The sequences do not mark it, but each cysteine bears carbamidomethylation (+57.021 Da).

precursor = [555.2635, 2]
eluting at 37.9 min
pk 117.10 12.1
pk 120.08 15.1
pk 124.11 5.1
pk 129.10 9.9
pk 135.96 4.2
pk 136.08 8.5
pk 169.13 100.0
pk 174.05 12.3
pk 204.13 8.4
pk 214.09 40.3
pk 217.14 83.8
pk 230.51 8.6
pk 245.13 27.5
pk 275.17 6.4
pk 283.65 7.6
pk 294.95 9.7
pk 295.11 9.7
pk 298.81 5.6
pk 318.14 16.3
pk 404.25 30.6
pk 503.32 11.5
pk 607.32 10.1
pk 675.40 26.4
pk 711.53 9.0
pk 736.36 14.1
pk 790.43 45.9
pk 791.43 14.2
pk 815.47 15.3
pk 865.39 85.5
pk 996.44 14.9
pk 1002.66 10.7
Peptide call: LMEEIMSEK
Probability: 90%
Other possibilities: none
Elemental formula: C46H80N10O17S2
Observed mass: 1108.512 Da
Order not shown by the fragments: I5-K9
Identified fragments: 129.10 y1-H2O | 217.14 a2 | 245.13 b2 | 607.32 y5 | 736.36 y6 | 865.39 y7 | 996.44 y8

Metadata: The sample was sourced from Homo sapiens. Tandem mass spectra were obtained by HCD.